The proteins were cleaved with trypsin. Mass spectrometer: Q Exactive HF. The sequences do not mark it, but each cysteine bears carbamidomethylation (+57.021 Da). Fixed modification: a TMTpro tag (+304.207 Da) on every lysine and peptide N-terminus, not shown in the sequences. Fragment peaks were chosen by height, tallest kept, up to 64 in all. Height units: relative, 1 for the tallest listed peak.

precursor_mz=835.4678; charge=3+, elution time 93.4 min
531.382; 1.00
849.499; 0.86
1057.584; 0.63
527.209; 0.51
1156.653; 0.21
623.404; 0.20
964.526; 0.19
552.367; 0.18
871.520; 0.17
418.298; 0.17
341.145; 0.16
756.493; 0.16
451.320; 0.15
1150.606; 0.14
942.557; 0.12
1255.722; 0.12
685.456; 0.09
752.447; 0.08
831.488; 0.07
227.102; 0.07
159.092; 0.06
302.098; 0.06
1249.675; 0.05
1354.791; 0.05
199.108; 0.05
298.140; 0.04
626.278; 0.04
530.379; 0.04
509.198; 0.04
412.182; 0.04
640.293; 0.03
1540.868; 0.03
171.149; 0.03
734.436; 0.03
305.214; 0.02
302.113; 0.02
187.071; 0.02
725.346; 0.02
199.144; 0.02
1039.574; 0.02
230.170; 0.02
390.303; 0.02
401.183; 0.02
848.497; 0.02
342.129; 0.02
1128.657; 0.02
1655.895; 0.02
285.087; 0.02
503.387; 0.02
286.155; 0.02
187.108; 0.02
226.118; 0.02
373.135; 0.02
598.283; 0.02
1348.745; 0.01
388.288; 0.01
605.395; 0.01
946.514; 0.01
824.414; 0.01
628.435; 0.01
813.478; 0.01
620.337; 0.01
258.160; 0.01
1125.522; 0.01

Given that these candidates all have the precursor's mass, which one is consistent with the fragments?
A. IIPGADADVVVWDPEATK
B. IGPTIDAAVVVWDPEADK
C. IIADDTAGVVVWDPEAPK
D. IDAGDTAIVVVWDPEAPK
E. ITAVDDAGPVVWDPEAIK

A, sequence IIPGADADVVVWDPEATK.

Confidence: 0.99
Identified fragments: Imm-W at 159.09 | internal-VV-CO at 171.15 | internal-AD at 187.07 | internal-PE-CO at 199.11 | internal-VV at 199.14 | internal-PGA at 226.12 | internal-PE at 227.10 | internal-VW-CO at 258.16 | internal-VW at 286.16 | internal-PEA at 298.14 | internal-DAD at 302.10 | internal-WD at 302.11 | intact tag at 305.21 | internal-PGAD at 341.15 | internal-DPE at 342.13 | internal-ADAD at 373.14 | a1 at 390.30 | internal-VWD at 401.18 | internal-PGADA at 412.18 | b1 at 418.30 | y1 at 451.32 | a2 at 503.39 | internal-PGADAD at 527.21 | b2 at 531.38 | y2 at 552.37 | y3-H2O at 605.40 | y3 at 623.40 | b3 at 628.44 | b4 at 685.46 | y4-H2O at 734.44 | y4 at 752.45 | b5 at 756.49 | y5-H2O at 831.49 | y5 at 849.50 | b6 at 871.52 | b7 at 942.56 | y6-H2O at 946.51 | y6 at 964.53 | b8-H2O at 1039.57 | b8 at 1057.58 | a9 at 1128.66 | y7 at 1150.61 | b9 at 1156.65 | y8 at 1249.68 | b10 at 1255.72 | y9 at 1348.75 | b11 at 1354.79 | b12 at 1540.87 | b13 at 1655.90